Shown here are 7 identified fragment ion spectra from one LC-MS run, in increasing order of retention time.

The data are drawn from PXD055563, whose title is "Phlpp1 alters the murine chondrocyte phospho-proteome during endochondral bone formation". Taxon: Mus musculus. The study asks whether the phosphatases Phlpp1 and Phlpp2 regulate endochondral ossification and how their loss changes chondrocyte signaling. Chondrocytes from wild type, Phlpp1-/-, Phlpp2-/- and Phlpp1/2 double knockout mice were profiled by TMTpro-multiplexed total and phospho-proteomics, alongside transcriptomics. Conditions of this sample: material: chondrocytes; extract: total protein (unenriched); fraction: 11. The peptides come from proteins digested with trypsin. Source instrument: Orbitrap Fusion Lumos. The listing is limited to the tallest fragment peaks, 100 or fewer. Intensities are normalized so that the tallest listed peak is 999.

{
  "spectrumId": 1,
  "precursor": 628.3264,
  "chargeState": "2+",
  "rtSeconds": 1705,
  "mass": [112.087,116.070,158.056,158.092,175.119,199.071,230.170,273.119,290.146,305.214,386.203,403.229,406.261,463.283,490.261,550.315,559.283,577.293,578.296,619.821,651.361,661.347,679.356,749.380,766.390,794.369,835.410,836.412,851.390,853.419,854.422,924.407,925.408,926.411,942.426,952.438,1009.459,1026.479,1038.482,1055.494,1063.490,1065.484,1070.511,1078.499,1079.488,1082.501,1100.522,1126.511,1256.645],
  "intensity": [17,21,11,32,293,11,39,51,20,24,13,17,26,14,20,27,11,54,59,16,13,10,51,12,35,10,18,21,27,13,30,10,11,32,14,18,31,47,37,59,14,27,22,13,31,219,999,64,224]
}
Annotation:
- imm R-NH3, 112.087
- y1-NH3, 158.092
- y1, 175.119
- y2-NH3, 273.119
- y2, 290.146
- whole tag, 305.214
- y3-NH3, 386.203
- y3, 403.229
- b1, 406.261
- b2, 463.283
- y4, 490.261
- b3, 550.315
- y5-H2O, 559.283
- y5, 577.293
- a4, 651.361
- b4-H2O, 661.347
- b4, 679.356
- b5, 766.390
- b6-H2O, 835.410
- b6, 853.419
Suggested sequence: (+304.21)-TGSESSIDR (prob. 99%)
Modified residues: a TMTpro tag on the N-terminus
Backbone bonds with an ion: 8 of 8
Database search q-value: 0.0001
Measured neutral mass: 1254.638 Da
Residues whose order the peaks leave open: none

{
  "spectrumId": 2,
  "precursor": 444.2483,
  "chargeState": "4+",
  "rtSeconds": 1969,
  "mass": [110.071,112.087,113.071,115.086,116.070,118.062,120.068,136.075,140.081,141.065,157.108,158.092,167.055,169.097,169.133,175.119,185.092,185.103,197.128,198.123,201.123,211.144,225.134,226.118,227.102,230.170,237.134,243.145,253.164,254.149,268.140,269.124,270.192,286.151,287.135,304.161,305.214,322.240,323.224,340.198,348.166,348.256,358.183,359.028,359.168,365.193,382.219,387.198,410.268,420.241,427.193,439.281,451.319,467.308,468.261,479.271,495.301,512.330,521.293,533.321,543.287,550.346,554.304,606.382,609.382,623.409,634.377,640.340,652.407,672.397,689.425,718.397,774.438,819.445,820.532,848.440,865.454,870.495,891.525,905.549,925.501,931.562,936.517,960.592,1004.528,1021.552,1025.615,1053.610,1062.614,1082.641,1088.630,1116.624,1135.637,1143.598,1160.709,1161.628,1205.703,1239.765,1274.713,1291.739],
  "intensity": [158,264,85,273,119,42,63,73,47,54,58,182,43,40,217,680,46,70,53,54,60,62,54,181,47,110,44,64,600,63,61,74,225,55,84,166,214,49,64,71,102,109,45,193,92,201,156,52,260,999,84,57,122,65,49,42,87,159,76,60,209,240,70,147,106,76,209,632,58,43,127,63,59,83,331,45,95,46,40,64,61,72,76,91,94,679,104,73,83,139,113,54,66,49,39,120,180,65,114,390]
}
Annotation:
- imm R-NH3, 112.087
- y1-H2O, 157.108
- y1-NH3, 158.092
- y1, 175.119
- int PVG, 254.149
- y2-H2O, 286.151
- y2-NH3, 287.135
- y2, 304.161
- whole tag, 305.214
- int RPQ, 382.219
- y3-CH4SO, 387.198
- b1, 420.241
- int PQRP, 479.271
- int LRPQ, 495.301
- b2, 533.321
- y5-CH4SO, 543.287
- y6-CH4SO, 640.340
- b3-NH3, 672.397
- b3, 689.425
- y9-CH4SO, 1021.552
- b6-NH3, 1053.610
Suggested sequence: (+304.21)-DLRPQRPVGM(+15.99)ER (prob. 90%)
Modified residues: a TMTpro tag on the N-terminus and oxidation on M10
Backbone bonds with an ion: 5 of 11
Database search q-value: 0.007
Measured neutral mass: 1772.964 Da
Residues whose order the peaks leave open: P4-M10

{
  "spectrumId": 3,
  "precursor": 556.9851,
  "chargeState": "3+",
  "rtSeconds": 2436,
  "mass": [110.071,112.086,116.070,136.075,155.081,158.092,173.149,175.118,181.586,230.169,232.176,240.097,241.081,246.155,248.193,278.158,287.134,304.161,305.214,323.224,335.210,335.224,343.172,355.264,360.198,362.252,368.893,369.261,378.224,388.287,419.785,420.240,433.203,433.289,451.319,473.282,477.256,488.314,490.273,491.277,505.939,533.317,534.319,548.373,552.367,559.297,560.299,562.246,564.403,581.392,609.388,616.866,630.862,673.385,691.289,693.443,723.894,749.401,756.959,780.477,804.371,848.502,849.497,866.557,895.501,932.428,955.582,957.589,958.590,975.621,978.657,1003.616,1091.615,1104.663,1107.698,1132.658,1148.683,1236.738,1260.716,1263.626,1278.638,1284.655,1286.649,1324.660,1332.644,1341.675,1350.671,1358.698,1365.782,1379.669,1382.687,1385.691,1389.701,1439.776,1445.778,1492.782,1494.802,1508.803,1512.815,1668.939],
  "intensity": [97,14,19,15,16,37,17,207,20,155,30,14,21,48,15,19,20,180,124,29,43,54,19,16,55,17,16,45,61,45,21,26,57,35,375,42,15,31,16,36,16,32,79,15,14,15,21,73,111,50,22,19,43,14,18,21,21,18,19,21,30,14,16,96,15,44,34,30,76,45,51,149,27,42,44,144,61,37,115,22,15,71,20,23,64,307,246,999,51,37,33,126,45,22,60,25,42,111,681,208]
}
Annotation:
- imm R-NH3, 112.086
- y1-NH3, 158.092
- y1, 175.118
- y2-NH3, 287.134
- y2, 304.161
- whole tag, 305.214
- b1^2, 369.261
- y3, 433.203
- b2^2, 433.289
- y4, 562.246
- y5, 691.289
- y6, 804.371
- y7, 932.428
- b3, 978.657
- b4, 1107.698
- b5, 1236.738
- b6, 1365.782
- precursor, 1668.939
Suggested sequence: (+304.21)-K(+304.21)QLEEEER (prob. 90%)
Modified residues: a TMTpro tag on the N-terminus and a TMTpro tag on K1
Backbone bonds with an ion: 7 of 7
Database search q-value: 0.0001
Measured neutral mass: 1667.933 Da
Residues whose order the peaks leave open: none

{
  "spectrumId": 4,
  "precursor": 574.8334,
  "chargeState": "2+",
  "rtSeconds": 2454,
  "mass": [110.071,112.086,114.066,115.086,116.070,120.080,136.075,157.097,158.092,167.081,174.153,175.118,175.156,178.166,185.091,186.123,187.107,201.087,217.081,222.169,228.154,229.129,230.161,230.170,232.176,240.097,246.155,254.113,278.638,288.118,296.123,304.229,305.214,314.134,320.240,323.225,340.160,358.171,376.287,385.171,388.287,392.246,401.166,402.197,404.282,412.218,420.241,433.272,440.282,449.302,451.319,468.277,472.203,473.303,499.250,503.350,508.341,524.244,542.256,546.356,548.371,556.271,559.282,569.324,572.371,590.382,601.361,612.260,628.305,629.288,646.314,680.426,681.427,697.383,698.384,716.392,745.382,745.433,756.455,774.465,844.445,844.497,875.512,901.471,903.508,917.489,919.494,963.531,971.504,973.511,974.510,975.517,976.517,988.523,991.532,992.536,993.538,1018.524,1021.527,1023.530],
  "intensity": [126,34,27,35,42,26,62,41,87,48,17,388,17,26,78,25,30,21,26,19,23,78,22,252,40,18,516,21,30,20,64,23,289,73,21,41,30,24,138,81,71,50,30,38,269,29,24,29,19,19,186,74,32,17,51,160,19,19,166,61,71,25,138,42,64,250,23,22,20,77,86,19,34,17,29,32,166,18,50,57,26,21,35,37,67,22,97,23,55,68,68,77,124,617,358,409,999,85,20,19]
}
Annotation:
- imm R-NH3, 112.086
- y1-NH3, 158.092
- y1, 175.118
- y2-NH3, 229.129
- y2, 246.155
- int SEA, 288.118
- int PSE-H2O, 296.123
- whole tag, 305.214
- int PSE, 314.134
- y3-NH3, 358.171
- a1, 376.287
- int PSEA, 385.171
- int SPSE, 401.166
- b1, 404.282
- b2, 503.350
- y5-NH3, 542.256
- y5, 559.282
- b3-H2O, 572.371
- b3, 590.382
- y6-H2O, 628.305
- y6-NH3, 629.288
- y6, 646.314
- y7, 745.382
- b5-H2O, 756.455
- b5, 774.465
- a6, 875.512
- b6, 903.508
Suggested sequence: (+304.21)-VVSPSEAR (prob. 99%)
Modified residues: a TMTpro tag on the N-terminus
Backbone bonds with an ion: 6 of 7
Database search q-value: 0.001
Measured neutral mass: 1147.652 Da
Residues whose order the peaks leave open: P4-S5

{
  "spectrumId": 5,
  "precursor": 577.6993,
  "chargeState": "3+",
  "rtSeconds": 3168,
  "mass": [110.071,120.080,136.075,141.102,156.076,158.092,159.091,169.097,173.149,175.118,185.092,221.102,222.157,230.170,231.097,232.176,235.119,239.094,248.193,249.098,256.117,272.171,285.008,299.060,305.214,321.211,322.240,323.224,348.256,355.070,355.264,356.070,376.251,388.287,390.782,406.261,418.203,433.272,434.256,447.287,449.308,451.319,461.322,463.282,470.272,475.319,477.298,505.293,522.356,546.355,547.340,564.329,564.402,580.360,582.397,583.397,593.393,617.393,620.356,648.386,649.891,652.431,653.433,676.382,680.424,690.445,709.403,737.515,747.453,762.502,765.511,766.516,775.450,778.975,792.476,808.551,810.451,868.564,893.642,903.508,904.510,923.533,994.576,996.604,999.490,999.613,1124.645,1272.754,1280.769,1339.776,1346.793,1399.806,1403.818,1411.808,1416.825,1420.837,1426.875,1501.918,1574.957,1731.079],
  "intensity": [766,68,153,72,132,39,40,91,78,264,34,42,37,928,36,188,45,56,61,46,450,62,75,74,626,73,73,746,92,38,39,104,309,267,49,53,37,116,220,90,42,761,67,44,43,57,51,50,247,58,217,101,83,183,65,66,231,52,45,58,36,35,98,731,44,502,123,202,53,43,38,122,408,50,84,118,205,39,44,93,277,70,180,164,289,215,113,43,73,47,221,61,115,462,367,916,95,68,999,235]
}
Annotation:
- whole tag, 305.214
- y1, 451.319
- b3^2, 461.322
- y2, 580.360
- y3, 709.403
- b1, 737.515
- b2, 808.551
- y4, 810.451
- a3, 893.642
- y5, 923.533
- y6, 994.576
- b6, 1280.769
- precursor, 1731.079
Suggested sequence: (+304.21)-K(+304.21)ALTEEK(+304.21) (prob. 90%)
Modified residues: a TMTpro tag on the N-terminus, a TMTpro tag on K1 and a TMTpro tag on K7
Backbone bonds with an ion: 6 of 6
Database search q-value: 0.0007
Measured neutral mass: 1730.076 Da
Residues whose order the peaks leave open: none

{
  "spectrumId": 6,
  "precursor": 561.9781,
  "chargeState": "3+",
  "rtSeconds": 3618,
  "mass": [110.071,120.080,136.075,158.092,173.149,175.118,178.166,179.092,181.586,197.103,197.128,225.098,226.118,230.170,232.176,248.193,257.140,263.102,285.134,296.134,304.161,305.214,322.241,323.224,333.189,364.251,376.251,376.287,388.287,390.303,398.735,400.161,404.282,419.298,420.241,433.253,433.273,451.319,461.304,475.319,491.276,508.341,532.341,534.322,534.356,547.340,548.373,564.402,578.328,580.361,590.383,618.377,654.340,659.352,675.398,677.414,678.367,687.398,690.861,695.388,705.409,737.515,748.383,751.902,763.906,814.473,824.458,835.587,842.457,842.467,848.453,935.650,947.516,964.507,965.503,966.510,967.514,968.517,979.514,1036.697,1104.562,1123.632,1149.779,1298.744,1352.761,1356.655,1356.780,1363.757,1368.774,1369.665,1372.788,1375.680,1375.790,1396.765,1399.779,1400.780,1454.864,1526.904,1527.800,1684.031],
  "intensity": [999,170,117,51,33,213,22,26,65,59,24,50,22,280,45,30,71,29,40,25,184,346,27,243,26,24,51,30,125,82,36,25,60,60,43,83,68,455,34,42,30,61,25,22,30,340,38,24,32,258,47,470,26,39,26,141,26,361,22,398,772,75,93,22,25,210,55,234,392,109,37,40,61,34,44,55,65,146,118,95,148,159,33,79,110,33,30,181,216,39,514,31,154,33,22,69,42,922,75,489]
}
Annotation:
- imm H, 110.071
- imm F, 120.080
- int SH-CO, 197.103
- int SH, 225.098
- int HF-CO, 257.140
- int FD, 263.102
- int HF, 285.134
- int ASH, 296.134
- whole tag, 305.214
- a1, 390.303
- int HFD, 400.161
- y1, 451.319
- b2, 547.340
- y2, 580.361
- a3, 590.383
- b3, 618.377
- a4, 677.414
- y3-NH3, 678.367
- b4-H2O, 687.398
- y3, 695.388
- b4, 705.409
- a5, 814.473
- b5-H2O, 824.458
- y4, 842.457
- b5, 842.467
- y5, 979.514
- b7, 1104.562
Suggested sequence: (+304.21)-LEASHFDEK(+304.21) (prob. 99%)
Modified residues: a TMTpro tag on the N-terminus and a TMTpro tag on K9
Backbone bonds with an ion: 7 of 8
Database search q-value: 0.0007
Measured neutral mass: 1682.912 Da
Residues whose order the peaks leave open: L1-E2
Likely co-fragmented peptide: (+304.21)-K(+304.21)VVTLTEER [z=3] - y1 175.118, y2 304.161, y6 748.383, b3 935.650, b4 1036.697, b5 1149.779

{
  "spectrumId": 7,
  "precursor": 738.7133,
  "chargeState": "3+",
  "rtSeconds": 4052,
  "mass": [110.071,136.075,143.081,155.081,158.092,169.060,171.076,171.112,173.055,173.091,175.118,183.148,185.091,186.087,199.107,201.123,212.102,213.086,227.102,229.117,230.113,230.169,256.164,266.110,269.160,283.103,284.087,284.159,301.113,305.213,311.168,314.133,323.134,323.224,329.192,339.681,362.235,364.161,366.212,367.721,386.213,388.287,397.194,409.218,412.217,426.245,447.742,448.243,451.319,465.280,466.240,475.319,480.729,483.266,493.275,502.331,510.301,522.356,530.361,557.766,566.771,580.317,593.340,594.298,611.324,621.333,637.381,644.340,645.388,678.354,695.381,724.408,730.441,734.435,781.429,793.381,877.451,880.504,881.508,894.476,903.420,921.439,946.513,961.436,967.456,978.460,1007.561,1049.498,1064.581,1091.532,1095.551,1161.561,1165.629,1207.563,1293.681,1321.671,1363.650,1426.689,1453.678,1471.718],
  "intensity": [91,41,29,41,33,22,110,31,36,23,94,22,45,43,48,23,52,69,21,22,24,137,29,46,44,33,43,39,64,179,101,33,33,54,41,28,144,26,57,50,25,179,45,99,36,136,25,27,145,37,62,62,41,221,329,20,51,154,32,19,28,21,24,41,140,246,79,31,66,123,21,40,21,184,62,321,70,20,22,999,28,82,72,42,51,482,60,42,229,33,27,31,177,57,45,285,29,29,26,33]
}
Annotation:
- int P(+15.99)G-CO, 143.081
- int GP, 155.081
- y1-NH3, 158.092
- int P(+15.99)G, 171.076
- int GL, 171.112
- int GD, 173.055
- int AT, 173.091
- y1, 175.118
- int QG, 186.087
- int GAT-H2O, 212.102
- int GAT, 230.113
- int GLP(+15.99), 284.159
- int QGD, 301.113
- whole tag, 305.213
- y3, 329.192
- b1, 362.235
- y4-NH3, 409.218
- int P(+15.99)GIQ, 412.217
- y4, 426.245
- y9^2, 447.742
- y9^2 iso1, 448.243
- a2, 465.280
- y5-NH3, 466.240
- y5, 483.266
- b2, 493.275
- a3, 593.340
- y6-NH3, 594.298
- y6, 611.324
- b3, 621.333
- b4, 678.354
- y7, 724.408
- y8, 781.429
- b5, 793.381
- y9-NH3, 877.451
- y9, 894.476
- b6-H2O, 903.420
- b6, 921.439
- b7-NH3, 961.436
- b7, 978.460
- y10, 1007.561
- b8, 1049.498
- y11, 1064.581
- y12, 1165.629
- b10, 1207.563
- y14, 1293.681
Suggested sequence: (+304.21)-GMQGDQGATGLP(+15.99)GIQGPPGR (prob. 99%)
Modified residues: a TMTpro tag on the N-terminus and oxidation on P12
Backbone bonds with an ion: 18 of 19
Measured neutral mass: 2213.118 Da
Residues whose order the peaks leave open: P18-G19